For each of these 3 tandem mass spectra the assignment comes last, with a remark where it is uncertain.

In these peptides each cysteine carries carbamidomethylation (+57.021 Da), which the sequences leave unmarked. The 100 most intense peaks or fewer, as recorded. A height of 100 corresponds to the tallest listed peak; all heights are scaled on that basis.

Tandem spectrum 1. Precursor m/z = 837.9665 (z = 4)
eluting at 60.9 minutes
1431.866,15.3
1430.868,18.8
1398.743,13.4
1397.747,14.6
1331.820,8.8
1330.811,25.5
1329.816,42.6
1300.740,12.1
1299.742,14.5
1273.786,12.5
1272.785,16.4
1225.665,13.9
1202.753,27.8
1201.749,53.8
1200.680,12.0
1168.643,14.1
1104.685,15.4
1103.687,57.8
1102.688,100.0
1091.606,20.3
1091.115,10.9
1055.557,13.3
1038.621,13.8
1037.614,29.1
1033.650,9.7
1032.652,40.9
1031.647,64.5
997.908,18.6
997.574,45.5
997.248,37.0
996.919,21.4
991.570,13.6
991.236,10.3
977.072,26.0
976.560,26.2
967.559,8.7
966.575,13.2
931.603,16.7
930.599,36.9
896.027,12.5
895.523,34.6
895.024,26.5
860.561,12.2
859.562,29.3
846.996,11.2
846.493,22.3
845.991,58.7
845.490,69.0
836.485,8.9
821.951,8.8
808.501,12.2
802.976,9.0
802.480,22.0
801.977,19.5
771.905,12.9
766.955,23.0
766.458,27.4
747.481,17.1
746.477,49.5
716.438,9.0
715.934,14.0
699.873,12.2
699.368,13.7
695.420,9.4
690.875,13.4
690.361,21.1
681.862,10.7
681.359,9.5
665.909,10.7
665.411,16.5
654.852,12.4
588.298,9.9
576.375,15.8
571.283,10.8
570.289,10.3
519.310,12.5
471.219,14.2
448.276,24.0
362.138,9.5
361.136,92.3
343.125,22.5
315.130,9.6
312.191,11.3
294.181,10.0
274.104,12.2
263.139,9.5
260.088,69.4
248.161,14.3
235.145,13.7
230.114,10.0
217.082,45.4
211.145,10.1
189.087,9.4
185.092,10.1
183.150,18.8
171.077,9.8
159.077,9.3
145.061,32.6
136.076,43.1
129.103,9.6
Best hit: SGDTPITVRQLGTAYVSATTGAVATALGLKSLTK
Confidence: 0.99
Annotation: 129.103 (y1-H2O), 136.076 (imm(Y)), 145.061 (b2), 159.077 (GT internal), 183.150 (PI-CO internal), 189.087 (DT-CO internal), 211.145 (PI internal), 217.082 (DT internal), 230.114 (GTA internal), 235.145 (YV-CO internal), 248.161 (y2), 260.088 (b3), 263.139 (YV internal), 274.104 (GDT internal), 294.181 (TPI-H2O internal), 312.191 (TPI internal), 343.125 (b4-H2O), 361.136 (b4), 362.138 (b4+i), 448.276 (y4), 571.283 (b6), 576.375 (y5), 654.852 (b13-H2O^2), 665.411 (y14^2), 665.909 (y14^2+i), 690.361 (b14-H2O^2), 695.420 (PITVRQ internal), 699.368 (b14^2), 699.873 (b14^2+i), 715.934 (y15^2), 716.438 (y15^2+i), 746.477 (y7), 747.481 (y7+i), 766.458 (y16^2), 766.955 (y16^2+i), 771.905 (b15-H2O^2), 801.977 (y17^2), 802.480 (y17^2+i), 802.976 (y17^2+2i), 845.490 (y18^2), 845.991 (y18^2+i), 846.493 (y18^2+2i), 846.996 (y18^2+3i), 859.562 (y8), 860.561 (y8+i), 895.024 (y19^2), 895.523 (y19^2+i), 896.027 (y19^2+2i), 930.599 (y9), 931.603 (y9+i), 967.559 (y20-H2O^2), 976.560 (y20^2), 996.919 (y30^3), 997.248 (y30^3+i), 997.574 (y30^3+2i), 997.908 (y30^3+3i), 1031.647 (y10), 1032.652 (y10+i), 1033.650 (y10+2i), 1055.557 (b10), 1091.115 (y23^2), 1102.688 (y11), 1103.687 (y11+i), 1104.685 (y11+2i), 1168.643 (b11), 1201.749 (y12), 1202.753 (y12+i), 1225.665 (b12), 1272.785 (y13), 1273.786 (y13+i), 1329.816 (y14), 1330.811 (y14+i), 1331.820 (y14+2i), 1397.747 (b14), 1398.743 (b14+i), 1430.868 (y15), 1431.866 (y15+i)

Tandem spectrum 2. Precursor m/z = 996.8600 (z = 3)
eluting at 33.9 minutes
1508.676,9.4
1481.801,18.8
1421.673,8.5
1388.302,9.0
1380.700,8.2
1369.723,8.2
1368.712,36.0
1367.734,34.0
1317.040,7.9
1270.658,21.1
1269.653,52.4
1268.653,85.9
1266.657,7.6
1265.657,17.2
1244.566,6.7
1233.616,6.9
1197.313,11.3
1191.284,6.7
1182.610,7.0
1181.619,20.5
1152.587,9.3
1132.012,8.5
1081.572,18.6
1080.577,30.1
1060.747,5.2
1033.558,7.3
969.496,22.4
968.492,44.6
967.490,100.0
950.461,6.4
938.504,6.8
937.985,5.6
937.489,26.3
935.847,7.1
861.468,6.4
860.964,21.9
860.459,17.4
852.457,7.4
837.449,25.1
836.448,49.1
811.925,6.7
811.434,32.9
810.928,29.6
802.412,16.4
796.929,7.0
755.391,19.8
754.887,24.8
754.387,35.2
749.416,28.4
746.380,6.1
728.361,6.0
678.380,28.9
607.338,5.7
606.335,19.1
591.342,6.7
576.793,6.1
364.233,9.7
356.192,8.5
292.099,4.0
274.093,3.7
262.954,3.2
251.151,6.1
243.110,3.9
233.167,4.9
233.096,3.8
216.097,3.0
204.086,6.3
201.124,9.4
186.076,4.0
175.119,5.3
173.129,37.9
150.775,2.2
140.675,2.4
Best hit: LHIQNPSFSQINQLVSTIMSASTTTLR at M+1
Confidence: 0.90
Annotation: 175.119 (y1), 216.097 (SQ internal), 243.110 (QN internal), 251.151 (b2), 356.192 (IQN internal), 364.233 (b3), 576.793 (b10^2), 591.342 (y5), 606.335 (b5), 607.338 (b5+i), 678.380 (y6), 749.416 (y7), 754.387 (b13^2), 754.887 (b13^2+i), 755.391 (b13^2+2i), 802.412 (b14-NH3^2), 810.928 (b14^2), 811.434 (b14^2+i), 836.448 (y8), 837.449 (y8+i), 860.459 (b15^2), 860.964 (b15^2+i), 861.468 (b15^2+2i), 937.489 (b8), 950.461 (y9-NH3), 967.490 (y9), 968.492 (y9+i), 969.496 (y9+2i), 1080.577 (y10), 1081.572 (y10+i), 1152.587 (b10), 1181.619 (y11), 1265.657 (b11), 1266.657 (b11+i), 1268.653 (y12), 1269.653 (y12+i), 1270.658 (y12+2i), 1367.734 (y13)

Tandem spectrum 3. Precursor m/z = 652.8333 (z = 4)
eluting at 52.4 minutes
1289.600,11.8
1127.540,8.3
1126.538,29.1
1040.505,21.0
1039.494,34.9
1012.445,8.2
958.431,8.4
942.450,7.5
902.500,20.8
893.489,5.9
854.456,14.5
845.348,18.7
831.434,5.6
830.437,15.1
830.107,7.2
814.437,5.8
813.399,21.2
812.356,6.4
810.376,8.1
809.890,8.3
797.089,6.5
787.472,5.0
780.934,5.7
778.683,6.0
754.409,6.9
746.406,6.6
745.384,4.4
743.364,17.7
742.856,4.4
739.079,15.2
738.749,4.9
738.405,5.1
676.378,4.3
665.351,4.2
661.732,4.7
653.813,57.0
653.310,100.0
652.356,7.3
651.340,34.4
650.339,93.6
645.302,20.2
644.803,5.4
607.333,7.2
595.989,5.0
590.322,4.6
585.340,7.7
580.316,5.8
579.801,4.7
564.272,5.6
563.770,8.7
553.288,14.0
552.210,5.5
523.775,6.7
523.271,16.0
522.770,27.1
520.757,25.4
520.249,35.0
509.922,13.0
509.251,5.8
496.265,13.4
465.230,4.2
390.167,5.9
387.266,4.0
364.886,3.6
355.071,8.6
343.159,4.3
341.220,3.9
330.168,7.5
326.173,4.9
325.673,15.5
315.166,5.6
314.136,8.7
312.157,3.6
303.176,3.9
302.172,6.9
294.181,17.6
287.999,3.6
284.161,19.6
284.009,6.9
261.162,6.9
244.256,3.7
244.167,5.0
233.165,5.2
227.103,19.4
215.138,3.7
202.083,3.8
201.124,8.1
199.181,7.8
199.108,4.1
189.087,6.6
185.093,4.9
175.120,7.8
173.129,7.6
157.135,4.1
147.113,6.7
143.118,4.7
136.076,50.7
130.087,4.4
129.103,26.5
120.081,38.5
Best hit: STLINSLFLTDLYSPEYPGPSHR at M+1
Confidence: 0.80
Alternatives: STLIN(+0.98)SLFLTDLYSPEYPGPSHR (0.05)
Either deamidation, or the instrument picked a heavier isotope.
Annotation, assuming the first: 120.081 (imm(F)), 136.076 (imm(Y)), 173.129 (SL-CO internal), 175.120 (y1), 185.093 (SP internal), 189.087 (b2), 199.108 (PE-CO internal), 201.124 (SL internal), 202.083 (NS internal), 215.138 (TL internal), 227.103 (PE internal), 233.165 (LF-CO internal), 261.162 (LF internal), 284.161 (b3-H2O), 302.172 (b3), 312.157 (LTD-H2O internal), 314.136 (SPE internal), 315.166 (INS internal), 325.673 (y6^2), 326.173 (y6^2+i), 330.168 (LTD internal), 341.220 (LIN internal), 390.167 (PEY internal), 496.265 (y4), 520.249 (y9^2), 553.288 (y5), 563.770 (y10^2), 564.272 (y10^2+i), 645.302 (y11^2), 650.339 (y6), 651.340 (y6+i), 809.890 (y14^2), 813.399 (y7), 942.450 (y8), 1039.494 (y9), 1040.505 (y9+i), 1126.538 (y10), 1127.540 (y10+i), 1289.600 (y11)

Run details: Taxonomy: Homo sapiens. The proteins underwent trypsin digestion. The method of fragmentation was HCD.